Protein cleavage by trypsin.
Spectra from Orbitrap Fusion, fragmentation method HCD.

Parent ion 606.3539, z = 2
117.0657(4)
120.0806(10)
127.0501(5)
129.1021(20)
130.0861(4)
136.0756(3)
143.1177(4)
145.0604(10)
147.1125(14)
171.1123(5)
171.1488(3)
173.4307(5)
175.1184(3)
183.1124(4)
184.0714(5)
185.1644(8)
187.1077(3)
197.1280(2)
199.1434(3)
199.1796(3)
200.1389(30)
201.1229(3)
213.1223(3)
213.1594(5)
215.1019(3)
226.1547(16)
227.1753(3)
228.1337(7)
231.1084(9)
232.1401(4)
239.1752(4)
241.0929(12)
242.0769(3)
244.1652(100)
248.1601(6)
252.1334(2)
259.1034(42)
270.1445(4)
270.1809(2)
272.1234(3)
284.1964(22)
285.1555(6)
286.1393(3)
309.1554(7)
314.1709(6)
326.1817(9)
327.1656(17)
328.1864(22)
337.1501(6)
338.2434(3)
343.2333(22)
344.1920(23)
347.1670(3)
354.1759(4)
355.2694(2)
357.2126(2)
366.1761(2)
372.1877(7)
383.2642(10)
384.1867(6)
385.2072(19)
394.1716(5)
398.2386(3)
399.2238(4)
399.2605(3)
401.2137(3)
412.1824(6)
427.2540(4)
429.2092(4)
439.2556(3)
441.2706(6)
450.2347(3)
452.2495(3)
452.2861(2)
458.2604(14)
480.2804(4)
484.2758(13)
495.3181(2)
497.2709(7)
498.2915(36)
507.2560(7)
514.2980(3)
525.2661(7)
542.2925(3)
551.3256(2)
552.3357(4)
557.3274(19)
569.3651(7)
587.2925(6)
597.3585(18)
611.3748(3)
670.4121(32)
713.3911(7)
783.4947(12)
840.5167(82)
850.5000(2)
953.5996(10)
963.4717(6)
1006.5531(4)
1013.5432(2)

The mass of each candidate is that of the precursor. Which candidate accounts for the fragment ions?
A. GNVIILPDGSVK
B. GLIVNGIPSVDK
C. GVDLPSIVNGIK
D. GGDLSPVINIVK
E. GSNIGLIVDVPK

Option E. Totals of matched b and y ions: 1 for A, 4 for B, 3 for C, 2 for D and 14 for E.

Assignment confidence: 99%
Fragment ions: 117.0657 is a2, 127.0501 is b2-H2O, 129.1021 is y1-H2O, 130.0861 is y1-NH3, 143.1177 is int. IG-CO, 145.0604 is b2, 147.1125 is y1, 171.1123 is int. IG, 185.1644 is int. IV-CO, 187.1077 is int. VD-CO, 197.1280 is int. VP, 199.1796 is int. LI-CO, 200.1389 is int. NI-CO, 213.1594 is int. IV, 215.1019 is int. VD, 226.1547 is y2-H2O, 227.1753 is int. LI, 228.1337 is int. NI, 231.1084 is a3, 241.0929 is b3-H2O, 242.0769 is b3-NH3, 244.1652 is y2, 259.1034 is b3, 284.1964 is int. IGL, 285.1555 is int. NIG, 328.1864 is int. IVD, 343.2333 is y3, 344.1920 is a4, 354.1759 is b4-H2O, 372.1877 is b4, 383.2642 is int. GLIV, 398.2386 is int. NIGL, 401.2137 is a5, 412.1824 is b5-NH3, 427.2540 is int. IVDV, 429.2092 is b5, 441.2706 is int. LIVD, 458.2604 is y4, 514.2980 is a6, 525.2661 is b6-NH3, 542.2925 is b6, 557.3274 is y5, 670.4121 is y6, 783.4947 is y7, 840.5167 is y8, 953.5996 is y9
Another precursor seems to contribute: VVDALGVPIDGR (2+, m/z 605.84): 175.1184 is y1, 199.1434 is b2, 232.1401 is y2, 314.1709 is b3, 347.1670 is y3, 385.2072 is b4, 498.2915 is b5, 713.3911 is y7